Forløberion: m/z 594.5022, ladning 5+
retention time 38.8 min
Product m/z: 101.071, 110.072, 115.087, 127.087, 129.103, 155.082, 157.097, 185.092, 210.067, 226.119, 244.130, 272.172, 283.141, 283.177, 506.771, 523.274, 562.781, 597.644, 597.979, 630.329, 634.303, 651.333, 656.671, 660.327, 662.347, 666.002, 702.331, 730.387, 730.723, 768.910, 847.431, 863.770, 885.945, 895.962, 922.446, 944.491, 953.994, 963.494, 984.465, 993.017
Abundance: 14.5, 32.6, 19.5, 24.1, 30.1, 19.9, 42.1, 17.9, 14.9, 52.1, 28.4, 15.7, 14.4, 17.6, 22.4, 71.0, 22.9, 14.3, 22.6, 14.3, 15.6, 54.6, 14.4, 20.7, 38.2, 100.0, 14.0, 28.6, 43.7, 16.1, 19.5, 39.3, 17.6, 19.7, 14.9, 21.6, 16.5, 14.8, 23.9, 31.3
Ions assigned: 272.17 y2+, 523.27 y5+, 651.33 y6+, 847.43 y16++, 895.96 y17++, 597.64 y17+++, 944.49 y18++, 993.02 y19++, 662.35 y19+++, 863.77 y25+++, 226.12 b2+, 283.14 b3+, 984.47 b10+, 666.00 b20+++, 634.30 y6-NH3+, 127.09 internal GP-CO, 155.08 internal GP, 101.07 imm. Q, 110.07 imm. H, 597.98 y17+++ isotope
Best match: PQGPPQQGGHPPPPQGRPQGPPQQGGHPR
Estimated probability: 90%
Precursor mass error: +1.1 ppm
Bonds covered: 11 of 28
From protein: Salivary acidic proline-rich phosphoprotein 1/2 (PRH1, P02810)
Position in protein: 91-119
Taxon: Homo sapiens
Residues the ladder does not order: P1-Q2, P5-H10, P14-G20, P21-Q23, G25-H27, P28-R29

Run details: Organism: Homo sapiens. Sample details: material: stimulated saliva; extract: LysC and trypsin digest; method: nano-LC C18 reversed phase, Q Exactive HF, top12 DDA HCD. Cleavage enzyme: trypsin. Precursors were fragmented using HCD.